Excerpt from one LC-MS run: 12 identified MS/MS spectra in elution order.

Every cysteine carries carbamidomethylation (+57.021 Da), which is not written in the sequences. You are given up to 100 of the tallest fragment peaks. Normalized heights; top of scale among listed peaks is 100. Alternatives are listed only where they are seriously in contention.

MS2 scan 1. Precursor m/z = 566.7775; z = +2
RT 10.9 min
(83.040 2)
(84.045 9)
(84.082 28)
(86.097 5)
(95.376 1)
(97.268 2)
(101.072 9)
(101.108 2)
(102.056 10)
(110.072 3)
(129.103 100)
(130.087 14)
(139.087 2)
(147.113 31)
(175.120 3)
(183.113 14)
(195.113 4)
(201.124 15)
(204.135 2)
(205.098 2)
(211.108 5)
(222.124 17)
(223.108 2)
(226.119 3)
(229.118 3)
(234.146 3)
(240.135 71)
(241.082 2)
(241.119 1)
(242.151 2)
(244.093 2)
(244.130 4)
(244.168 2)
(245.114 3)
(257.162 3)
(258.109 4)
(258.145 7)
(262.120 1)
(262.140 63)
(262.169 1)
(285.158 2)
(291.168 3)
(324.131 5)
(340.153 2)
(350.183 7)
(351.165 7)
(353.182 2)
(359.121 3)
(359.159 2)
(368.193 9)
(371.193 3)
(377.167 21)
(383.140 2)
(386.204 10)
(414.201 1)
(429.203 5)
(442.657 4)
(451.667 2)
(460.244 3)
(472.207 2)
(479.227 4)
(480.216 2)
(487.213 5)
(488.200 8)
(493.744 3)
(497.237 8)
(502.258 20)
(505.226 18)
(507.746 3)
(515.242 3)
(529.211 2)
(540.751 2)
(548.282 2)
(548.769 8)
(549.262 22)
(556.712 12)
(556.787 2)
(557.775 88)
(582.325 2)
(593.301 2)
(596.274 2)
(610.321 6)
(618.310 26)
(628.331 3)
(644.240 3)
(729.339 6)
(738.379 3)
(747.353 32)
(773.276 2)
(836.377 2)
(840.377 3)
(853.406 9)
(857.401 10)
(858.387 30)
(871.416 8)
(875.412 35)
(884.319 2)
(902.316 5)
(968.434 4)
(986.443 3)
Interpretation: EKQELQDDK (confidence 0.99)
Assignments:
129.10,y1-18
557.78,parent-18^2+
240.14,b2-18
262.14,y2
875.41,y7
747.35,y6
147.11,y1
858.39,y7-17
84.08,imm. K-17
618.31,y5
377.17,y3
502.26,y8^2+
505.23,y4
130.09,y1-17
386.20,b3
102.06,a1
857.40,y7-18
84.05,imm. E-18
101.07,imm. Q
368.19,b3-18
853.41,b7-18
497.24,b4-18
871.42,b7
488.20,y4-17
258.15,b2
729.34,y6-18
610.32,b5-18
487.21,y4-18
429.20,y7-18^2+
86.10,imm. L/I
258.11,internal-QE
244.13,y2-18
968.43,b8-18
515.24,b4
371.19,internal-QEL
493.74,y8-17^2+
245.11,y2-17
738.38,b6-18
628.33,b5
986.44,b8
257.16,internal-KQ
359.12,internal-QDD
101.11,imm. K
472.21,internal-LQDD
242.15,internal-LQ
359.16,y3-18
244.09,internal-QD
353.18,internal-QEL-18
241.12,b2-17

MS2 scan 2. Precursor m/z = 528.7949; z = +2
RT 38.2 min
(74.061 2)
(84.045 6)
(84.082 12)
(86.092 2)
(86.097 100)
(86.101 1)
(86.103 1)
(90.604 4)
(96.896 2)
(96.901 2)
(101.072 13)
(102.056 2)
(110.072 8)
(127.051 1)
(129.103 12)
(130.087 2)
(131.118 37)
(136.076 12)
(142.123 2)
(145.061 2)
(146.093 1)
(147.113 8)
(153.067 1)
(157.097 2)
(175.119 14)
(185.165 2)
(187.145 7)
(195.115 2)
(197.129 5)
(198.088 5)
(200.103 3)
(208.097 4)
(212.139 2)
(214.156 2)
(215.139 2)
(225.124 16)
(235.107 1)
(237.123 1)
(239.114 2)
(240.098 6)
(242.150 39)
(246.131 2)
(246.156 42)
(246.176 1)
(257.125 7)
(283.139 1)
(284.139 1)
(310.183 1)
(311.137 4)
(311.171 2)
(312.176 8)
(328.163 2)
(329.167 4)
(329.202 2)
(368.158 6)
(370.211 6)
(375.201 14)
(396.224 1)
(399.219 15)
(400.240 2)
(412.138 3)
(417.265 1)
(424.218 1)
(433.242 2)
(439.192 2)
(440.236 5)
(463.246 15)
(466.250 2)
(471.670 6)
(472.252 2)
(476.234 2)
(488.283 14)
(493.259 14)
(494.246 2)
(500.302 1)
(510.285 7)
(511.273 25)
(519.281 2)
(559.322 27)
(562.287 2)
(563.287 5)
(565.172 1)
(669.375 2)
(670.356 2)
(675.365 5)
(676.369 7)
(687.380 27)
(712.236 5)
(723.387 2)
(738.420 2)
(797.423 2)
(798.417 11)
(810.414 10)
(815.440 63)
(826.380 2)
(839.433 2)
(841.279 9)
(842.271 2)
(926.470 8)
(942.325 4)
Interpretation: LQQQALEAR (confidence 0.99)
Assignments:
86.10,imm. L/I
815.44,y7
246.16,y2
242.15,b2
687.38,y6
559.32,y5
225.12,b2-17
463.25,y8-18^2+
399.22,y7-18^2+
488.28,y4
175.12,y1
375.20,y3
101.07,imm. Q
798.42,y7-17
926.47,y8-17
257.13,internal-QQ
84.05,imm. E-18
370.21,b3
200.10,internal-QA
797.42,y7-18
670.36,y6-17
214.16,a2
328.16,internal-QQA
472.25,y8^2+
102.06,imm. E
669.38,y6-18

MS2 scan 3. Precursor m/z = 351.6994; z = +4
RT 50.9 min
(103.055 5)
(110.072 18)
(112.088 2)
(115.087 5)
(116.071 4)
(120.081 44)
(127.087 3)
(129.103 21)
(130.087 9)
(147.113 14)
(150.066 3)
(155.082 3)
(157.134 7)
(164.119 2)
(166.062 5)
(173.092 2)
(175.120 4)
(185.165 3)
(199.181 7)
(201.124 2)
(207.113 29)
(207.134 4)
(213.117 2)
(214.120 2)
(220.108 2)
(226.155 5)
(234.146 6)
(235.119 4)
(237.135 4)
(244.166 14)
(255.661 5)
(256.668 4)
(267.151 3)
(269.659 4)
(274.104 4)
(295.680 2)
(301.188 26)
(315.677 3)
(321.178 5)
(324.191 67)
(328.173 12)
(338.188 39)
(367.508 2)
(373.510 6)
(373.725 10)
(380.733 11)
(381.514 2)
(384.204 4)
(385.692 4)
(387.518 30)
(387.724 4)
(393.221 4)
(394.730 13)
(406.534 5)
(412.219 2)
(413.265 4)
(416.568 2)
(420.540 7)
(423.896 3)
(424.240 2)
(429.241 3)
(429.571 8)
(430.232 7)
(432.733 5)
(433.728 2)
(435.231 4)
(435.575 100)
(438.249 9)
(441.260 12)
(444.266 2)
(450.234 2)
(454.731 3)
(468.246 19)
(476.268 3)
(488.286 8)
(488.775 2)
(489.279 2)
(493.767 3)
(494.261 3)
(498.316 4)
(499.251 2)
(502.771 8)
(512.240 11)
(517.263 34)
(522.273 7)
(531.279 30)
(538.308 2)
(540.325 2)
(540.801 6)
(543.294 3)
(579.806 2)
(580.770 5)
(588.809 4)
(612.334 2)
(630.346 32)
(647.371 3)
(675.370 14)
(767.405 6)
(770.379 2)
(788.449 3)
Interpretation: VGNRIPHLSEGPK (confidence 0.99)
Assignments:
435.58,y12^3+
517.26,y5
630.35,y6
301.19,y3
129.10,a2
110.07,imm. H
244.17,y2
147.11,y1
441.26,internal-GNRI
328.17,internal-GNR
130.09,y1-17
430.23,y4
767.41,y7
226.16,y2-18
432.73,y8^2+
387.72,b7^2+
384.20,y7^2+
274.10,internal-SEG
315.68,y6^2+
543.29,b10-18^2+
444.27,b8^2+
489.28,y9^2+
412.22,y4-18
612.33,y6-18
499.25,y5-18
416.57,y11^3+
540.33,b5
112.09,imm. R-17

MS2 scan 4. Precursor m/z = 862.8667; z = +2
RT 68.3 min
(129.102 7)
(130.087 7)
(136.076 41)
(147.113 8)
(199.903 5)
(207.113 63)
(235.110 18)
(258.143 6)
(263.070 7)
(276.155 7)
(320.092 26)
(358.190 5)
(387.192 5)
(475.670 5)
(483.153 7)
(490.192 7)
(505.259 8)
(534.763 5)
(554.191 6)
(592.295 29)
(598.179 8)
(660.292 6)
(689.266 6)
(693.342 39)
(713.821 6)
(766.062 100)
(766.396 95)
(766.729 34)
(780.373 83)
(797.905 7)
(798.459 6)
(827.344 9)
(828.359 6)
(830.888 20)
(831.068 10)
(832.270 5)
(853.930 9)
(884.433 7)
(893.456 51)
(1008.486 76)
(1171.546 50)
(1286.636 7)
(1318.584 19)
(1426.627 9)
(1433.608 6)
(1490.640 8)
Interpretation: AYGDM(+15.99)YDLSTSTQEK (confidence 0.99)
Assignments:
780.37,y7
1008.49,y9
207.11,a2
893.46,y8
1171.55,y10
136.08,imm. Y
693.34,y6
592.30,y5
320.09,internal-GDM(+15.99)
1318.58,y11
235.11,b2
827.34,y14^2+
1426.63,y13-64
1490.64,y13
147.11,y1
505.26,y4
276.16,y2
129.10,y1-18
130.09,y1-17
263.07,internal-DM(+15.99)
483.15,internal-YGDM(+15.99)
490.19,b5-64
258.14,y2-18
554.19,b5
1433.61,y12
387.19,y3-17

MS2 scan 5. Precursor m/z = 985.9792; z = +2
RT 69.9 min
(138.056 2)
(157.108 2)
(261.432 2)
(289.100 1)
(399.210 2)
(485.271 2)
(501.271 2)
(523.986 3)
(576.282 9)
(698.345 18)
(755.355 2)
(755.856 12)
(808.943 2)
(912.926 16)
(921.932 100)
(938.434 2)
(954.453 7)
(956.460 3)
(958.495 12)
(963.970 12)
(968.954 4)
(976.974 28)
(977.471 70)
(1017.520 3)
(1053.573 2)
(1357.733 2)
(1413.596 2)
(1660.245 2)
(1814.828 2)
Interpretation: RNQPMTPEAVRDNWEK (confidence 0.90)
Assignments:
977.47,parent-17^2+
976.97,parent-18^2+
698.35,b12^2+
912.93,b15^2+
576.28,y4
954.45,b8
1017.52,y8
755.36,b13^2+
1814.83,y15
399.21,b3

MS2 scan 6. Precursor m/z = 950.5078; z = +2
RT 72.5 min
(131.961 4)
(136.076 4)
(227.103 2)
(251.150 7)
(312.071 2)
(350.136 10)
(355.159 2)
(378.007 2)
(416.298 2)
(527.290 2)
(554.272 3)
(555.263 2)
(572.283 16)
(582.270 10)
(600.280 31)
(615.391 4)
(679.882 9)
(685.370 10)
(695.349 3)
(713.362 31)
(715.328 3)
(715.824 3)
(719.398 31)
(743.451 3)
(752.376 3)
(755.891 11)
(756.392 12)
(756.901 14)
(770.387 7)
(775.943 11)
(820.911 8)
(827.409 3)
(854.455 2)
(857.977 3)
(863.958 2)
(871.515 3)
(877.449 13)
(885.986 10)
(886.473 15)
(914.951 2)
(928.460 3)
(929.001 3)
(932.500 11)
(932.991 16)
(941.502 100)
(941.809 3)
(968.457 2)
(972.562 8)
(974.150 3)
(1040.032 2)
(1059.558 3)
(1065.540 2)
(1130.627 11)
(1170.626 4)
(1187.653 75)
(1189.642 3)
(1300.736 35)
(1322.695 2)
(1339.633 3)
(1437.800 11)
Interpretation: EGYLHIGGTTQQAQRLK (confidence 0.99)
Assignments:
941.50,parent-18^2+
1187.65,y11
1300.74,y12
600.28,b5
713.36,b6
719.40,y13^2+
572.28,a5
877.45,b16^2+
775.94,y14^2+
1437.80,y13
1130.63,y10
582.27,b5-18
885.99,y16^2+
685.37,a6
350.14,b3
972.56,y8
820.91,b15^2+
251.15,internal-LH
770.39,b7
1170.63,y11-17
136.08,imm. Y
615.39,y5
695.35,b6-18
928.46,b9
752.38,b7-18
743.45,y6
827.41,b8
1339.63,b13-17
871.52,y7
416.30,y3

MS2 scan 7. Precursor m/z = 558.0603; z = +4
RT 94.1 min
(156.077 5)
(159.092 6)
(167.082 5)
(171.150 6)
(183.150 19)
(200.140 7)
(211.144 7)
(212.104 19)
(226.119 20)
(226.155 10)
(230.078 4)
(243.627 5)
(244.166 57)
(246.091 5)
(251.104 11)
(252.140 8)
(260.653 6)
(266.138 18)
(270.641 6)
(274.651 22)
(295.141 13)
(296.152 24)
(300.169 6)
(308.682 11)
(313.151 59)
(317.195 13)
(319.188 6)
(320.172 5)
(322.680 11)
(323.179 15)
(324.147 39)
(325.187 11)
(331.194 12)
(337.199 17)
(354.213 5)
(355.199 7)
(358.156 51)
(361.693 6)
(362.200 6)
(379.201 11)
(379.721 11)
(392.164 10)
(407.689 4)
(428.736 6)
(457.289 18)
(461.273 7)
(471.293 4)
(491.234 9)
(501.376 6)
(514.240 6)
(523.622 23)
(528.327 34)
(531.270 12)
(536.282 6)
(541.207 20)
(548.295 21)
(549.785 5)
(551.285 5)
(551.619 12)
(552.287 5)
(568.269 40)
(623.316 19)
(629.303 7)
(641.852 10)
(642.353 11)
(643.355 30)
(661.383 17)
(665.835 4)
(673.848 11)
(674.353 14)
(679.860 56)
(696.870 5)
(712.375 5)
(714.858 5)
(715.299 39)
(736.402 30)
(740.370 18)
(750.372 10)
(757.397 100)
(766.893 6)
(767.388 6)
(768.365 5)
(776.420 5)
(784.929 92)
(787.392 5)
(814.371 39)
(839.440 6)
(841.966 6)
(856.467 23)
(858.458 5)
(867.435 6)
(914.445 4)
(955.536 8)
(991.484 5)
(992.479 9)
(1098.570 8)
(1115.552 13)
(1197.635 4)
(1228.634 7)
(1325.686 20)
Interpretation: KAHPNLPILIRECSEVQPK (confidence 0.99)
Assignments:
784.93,y13^2+
244.17,y2
679.86,y11^2+
736.40,y12^2+
523.62,y13^3+
274.65,b5^2+
548.30,b5
623.32,y10^2+
266.14,b5-17^2+
337.20,b3
661.38,b6
331.19,b6^2+
531.27,b5-17
379.72,b7^2+
325.19,internal-PNL
322.68,b6-17^2+
226.16,y2-18
200.14,b2
355.20,y3-17
319.19,b3-18
776.42,y13-17^2+
354.21,y3-18
320.17,b3-17
471.29,y4
Likely co-fragmented peptide: HWPFM(+15.99)VVNDAGRPK [z=3] - b2 324.15, y4 457.29, y5 528.33, b4 568.27, y6 643.36, b5 715.30, y7 757.40, b6 814.37, y8 856.47, y9 955.54

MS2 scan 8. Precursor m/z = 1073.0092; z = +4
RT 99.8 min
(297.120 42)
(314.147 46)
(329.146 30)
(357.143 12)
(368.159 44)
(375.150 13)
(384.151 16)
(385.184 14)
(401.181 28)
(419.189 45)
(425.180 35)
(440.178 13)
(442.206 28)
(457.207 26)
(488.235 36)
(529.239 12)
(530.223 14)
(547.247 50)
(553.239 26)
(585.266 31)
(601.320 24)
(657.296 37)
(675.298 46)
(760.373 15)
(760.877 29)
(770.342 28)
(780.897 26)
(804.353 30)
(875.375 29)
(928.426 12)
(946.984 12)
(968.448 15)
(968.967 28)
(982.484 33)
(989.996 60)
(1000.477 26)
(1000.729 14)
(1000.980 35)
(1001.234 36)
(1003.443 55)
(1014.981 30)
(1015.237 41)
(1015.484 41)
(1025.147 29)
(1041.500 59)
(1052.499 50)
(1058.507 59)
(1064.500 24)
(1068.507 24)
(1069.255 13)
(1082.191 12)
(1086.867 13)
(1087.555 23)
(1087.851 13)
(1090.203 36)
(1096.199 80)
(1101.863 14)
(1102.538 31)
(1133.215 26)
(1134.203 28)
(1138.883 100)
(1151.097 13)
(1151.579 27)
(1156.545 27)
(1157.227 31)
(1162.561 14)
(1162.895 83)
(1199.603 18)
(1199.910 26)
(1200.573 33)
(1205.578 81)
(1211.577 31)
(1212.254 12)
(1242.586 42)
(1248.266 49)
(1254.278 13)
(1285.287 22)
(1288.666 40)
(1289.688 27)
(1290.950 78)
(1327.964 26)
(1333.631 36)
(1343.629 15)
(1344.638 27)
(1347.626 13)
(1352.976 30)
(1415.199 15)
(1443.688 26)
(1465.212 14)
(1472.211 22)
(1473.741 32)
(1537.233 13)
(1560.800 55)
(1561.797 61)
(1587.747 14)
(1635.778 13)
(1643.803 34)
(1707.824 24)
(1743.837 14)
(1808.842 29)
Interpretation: STGELLTTSRLEGQSPPHSPPKGPEEDDETIQAEQQQGQS (confidence 0.90)
Assignments:
1138.88,b32^3+
1205.58,b34^3+
1096.20,b31^3+
1290.95,b36^3+
1561.80,b15 13C
990.00,b19^2+
1058.51,b30^3+
1003.44,y9
1560.80,b15
547.25,y5
1248.27,b35^3+
314.15,internal-QQG
675.30,y6
419.19,y4
1288.67,b12
657.30,y6-18
488.24,b5
1333.63,b37^3+
1643.80,b31^2+
1473.74,b14
329.15,internal-QAE
804.35,y7
875.38,y8
401.18,y4-18
442.21,internal-QQQG
457.21,internal-QAEQ
780.90,b15^2+
1707.82,b32^2+
1068.51,parent-18^4+
601.32,b6
1472.21,b28^2+
1162.56,b33^3+
530.22,y5-17
385.18,internal-QQQ
1151.10,b22^2+
375.15,b4
529.24,y5-18
357.14,b4-18

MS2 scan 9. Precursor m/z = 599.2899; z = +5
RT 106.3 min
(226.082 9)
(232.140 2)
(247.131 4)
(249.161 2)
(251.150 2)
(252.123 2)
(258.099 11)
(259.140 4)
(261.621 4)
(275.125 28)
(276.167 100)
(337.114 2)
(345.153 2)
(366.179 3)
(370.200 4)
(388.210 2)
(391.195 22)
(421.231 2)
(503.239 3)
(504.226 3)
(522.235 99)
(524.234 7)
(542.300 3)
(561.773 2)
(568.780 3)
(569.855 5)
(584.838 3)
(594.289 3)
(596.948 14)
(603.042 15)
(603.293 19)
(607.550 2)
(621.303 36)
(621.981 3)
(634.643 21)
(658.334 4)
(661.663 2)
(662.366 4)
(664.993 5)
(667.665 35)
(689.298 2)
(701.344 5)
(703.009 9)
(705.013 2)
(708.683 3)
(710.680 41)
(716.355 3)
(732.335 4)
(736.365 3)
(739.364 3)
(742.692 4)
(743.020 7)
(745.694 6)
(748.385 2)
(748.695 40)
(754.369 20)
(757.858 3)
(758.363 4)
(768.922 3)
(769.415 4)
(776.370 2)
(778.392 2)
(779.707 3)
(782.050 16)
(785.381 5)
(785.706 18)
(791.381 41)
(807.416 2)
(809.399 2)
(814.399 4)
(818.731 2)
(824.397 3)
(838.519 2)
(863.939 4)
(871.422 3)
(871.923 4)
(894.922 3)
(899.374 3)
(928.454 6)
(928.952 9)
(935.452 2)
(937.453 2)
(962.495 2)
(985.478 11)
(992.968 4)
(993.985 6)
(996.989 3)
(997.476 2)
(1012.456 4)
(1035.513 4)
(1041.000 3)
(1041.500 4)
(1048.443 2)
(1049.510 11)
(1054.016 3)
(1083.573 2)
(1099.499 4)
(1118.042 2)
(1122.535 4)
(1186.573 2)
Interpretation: HHLDGETEEERIRADIVENQVMDTR (confidence 0.99)
Assignments:
276.17,y2
522.24,y4
710.68,b18^3+
791.38,b20^3+
748.70,b19^3+
621.30,y5
667.67,b17^3+
275.13,b2
391.20,y3
634.64,b16^3+
603.29,y5-18
596.95,b15^3+
1122.54,b19^2+
261.62,y4^2+
732.34,y6-17
259.14,y2-17
247.13,a2
370.20,b3-18
366.18,y6-18^2+
503.24,b4
504.23,y4-18
894.92,b15^2+
594.29,y10-17^2+
824.40,b21^3+
251.15,internal-HL
388.21,b3
1186.57,b20^2+
345.15,b6^2+
1048.44,b9
252.12,b4^2+
689.30,b6

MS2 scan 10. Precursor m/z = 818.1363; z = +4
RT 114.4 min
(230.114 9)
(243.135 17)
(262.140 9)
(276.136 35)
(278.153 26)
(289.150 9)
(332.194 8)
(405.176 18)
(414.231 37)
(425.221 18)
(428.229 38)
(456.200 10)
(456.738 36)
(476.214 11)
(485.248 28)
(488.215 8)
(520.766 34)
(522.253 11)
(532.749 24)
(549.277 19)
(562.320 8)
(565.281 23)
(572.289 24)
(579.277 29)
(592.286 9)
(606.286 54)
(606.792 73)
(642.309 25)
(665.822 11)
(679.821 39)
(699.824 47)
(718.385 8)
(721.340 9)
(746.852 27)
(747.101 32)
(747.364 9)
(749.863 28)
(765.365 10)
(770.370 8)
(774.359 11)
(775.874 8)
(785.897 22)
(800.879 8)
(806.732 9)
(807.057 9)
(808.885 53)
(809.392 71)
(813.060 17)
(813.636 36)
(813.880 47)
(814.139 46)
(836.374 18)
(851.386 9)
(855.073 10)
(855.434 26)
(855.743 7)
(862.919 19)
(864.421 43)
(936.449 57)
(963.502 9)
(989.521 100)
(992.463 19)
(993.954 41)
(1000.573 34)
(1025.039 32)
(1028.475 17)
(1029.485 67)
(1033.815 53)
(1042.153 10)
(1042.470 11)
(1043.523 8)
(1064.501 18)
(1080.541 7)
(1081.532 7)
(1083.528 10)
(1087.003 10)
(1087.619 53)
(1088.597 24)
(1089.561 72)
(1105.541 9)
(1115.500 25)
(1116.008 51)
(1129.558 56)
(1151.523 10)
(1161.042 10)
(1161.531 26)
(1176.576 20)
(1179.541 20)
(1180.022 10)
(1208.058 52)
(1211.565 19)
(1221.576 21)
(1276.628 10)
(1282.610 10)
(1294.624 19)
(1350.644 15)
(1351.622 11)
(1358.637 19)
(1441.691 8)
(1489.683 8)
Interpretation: GLDYRLHGGAGDADFSYRGPAGSIEQGPYDK (confidence 0.99)
Assignments:
606.79,b12^2+
1029.49,y19^2+
936.45,y17^2+
1033.82,y29^3+
1208.06,y24^2+
1116.01,y21^2+ 13C
699.82,b14^2+
813.88,parent-17^4+
993.95,y18^2+
428.23,b7^2+
813.64,parent-18^4+
456.74,b8^2+
520.77,b10^2+
747.10,y28^4+ 13C
579.28,y5
485.25,b9^2+
746.85,y28^4+
855.43,b7
642.31,b13^2+
1115.50,y21^2+
1179.54,y23^2+
549.28,b11^2+
862.92,y16^2+
836.37,y7
774.36,b23^3+
522.25,y4
855.07,b25^3+
1087.00,y20^2+
1161.04,b23^2+
262.14,y2
851.39,y25^3+
718.39,b6
1080.54,b11-17

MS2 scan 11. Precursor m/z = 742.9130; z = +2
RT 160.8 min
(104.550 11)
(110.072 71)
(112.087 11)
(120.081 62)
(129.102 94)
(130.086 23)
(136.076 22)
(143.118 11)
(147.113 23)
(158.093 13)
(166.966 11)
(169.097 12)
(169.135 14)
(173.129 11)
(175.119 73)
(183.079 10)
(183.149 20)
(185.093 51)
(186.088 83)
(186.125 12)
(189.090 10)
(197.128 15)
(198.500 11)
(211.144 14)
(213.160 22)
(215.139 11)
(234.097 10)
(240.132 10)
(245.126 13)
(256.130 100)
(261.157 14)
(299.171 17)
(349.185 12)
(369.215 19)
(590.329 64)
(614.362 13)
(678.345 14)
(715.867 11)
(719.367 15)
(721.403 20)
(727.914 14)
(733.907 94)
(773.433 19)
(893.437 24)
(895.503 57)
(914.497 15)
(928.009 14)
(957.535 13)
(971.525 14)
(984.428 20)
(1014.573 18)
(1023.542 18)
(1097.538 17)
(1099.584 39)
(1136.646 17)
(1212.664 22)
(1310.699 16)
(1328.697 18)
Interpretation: (+42.01)-AAALQRIEQLSSR (confidence 0.99)
Assignments:
256.13,b3
733.91,parent-18^2+
175.12,y1
590.33,y5
895.50,b8
185.09,b2
1099.58,y9-17
1212.66,y10-17
369.22,b4
1136.65,b10
1310.70,b12
719.37,y6
971.53,y8-17
158.09,y1-17
245.13,y2-17
349.19,y3
112.09,imm. R-17

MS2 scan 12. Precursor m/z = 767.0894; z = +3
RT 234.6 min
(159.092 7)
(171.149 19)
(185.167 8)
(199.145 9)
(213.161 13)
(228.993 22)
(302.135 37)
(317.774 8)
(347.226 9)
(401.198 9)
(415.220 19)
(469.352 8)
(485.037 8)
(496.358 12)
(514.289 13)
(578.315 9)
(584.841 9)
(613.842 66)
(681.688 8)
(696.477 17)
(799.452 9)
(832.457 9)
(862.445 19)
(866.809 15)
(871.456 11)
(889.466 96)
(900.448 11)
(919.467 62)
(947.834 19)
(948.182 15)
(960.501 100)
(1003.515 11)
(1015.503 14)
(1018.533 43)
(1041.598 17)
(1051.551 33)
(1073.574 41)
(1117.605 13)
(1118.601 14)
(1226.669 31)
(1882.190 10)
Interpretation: IRLISLTDENALAGNEELTVK (confidence 0.90)
Assignments:
960.50,y9
889.47,y8
613.84,b11^2+
1018.53,b19-18^2+
1073.57,y10
1226.67,b11
1041.60,b9
696.48,b6
496.36,b4
871.46,y8-18
347.23,y3
832.46,y7
578.32,b10^2+

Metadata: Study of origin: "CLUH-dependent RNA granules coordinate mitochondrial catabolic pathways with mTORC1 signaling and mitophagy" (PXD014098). Source species: Mus musculus. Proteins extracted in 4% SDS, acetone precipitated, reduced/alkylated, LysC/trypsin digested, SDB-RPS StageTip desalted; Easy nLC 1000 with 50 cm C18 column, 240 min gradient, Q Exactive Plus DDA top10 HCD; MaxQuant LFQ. Experimental condition: material: primary hepatocytes; genotype: liver-specific Cluh knockout. The digesting enzyme was trypsin. Acquired with HCD fragmentation.